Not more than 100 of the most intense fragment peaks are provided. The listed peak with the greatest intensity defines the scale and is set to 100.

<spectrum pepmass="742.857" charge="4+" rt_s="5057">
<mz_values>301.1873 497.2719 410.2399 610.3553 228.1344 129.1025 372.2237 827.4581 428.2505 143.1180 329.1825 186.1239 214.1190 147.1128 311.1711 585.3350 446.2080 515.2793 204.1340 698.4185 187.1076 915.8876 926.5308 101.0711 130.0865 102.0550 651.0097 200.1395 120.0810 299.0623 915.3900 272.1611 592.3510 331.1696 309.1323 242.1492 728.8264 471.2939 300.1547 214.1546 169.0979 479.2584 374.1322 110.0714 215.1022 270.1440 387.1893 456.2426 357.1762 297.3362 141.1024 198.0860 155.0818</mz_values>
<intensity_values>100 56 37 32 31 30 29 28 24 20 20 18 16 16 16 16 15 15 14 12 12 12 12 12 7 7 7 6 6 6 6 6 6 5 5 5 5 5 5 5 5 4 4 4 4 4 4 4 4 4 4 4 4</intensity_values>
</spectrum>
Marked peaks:
301.1873 → y(3)
129.1025 → y(1)-18
372.2237 → y(4)
827.4581 → y(8)
329.1825 → int(SQL)
186.1239 → y(2)-18
147.1128 → y(1)
311.1711 → int(SQL-18)
585.3350 → y(6)
204.1340 → y(2)
698.4185 → y(7)
187.1076 → y(2)-17
915.8876 → b(16)^2+ isotope
926.5308 → y(9)
101.0711 → Q immonium
130.0865 → y(1)-17
102.0550 → E immonium
915.3900 → b(16)^2+
272.1611 → int(LTG)
309.1323 → b(2)
728.8264 → b(12)^2+
471.2939 → y(5)
374.1322 → int(NSGD)
110.0714 → H immonium
387.1893 → int(KEE)
456.2426 → int(NVEI)
357.1762 → int(EIN)
Peptide: [Carbamidomethyl]-NHKEEM[Oxidation]SQLTGQNSGDVNVEINVAPGK - 30% or NH[Carbamidomethyl]KEEM[Oxidation]SQLTGQNSGDVNVEINVAPGK - 10%
Neutral mass: 2967.399 Da

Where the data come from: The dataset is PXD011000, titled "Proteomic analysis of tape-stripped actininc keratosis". The specimen is from Homo sapiens. Recorded for this sample: material: skin stratum corneum (tape strip); clinical group: normal skin. The proteins were cleaved with trypsin. Acquisition details: instrument Q Exactive, fragmentation HCD.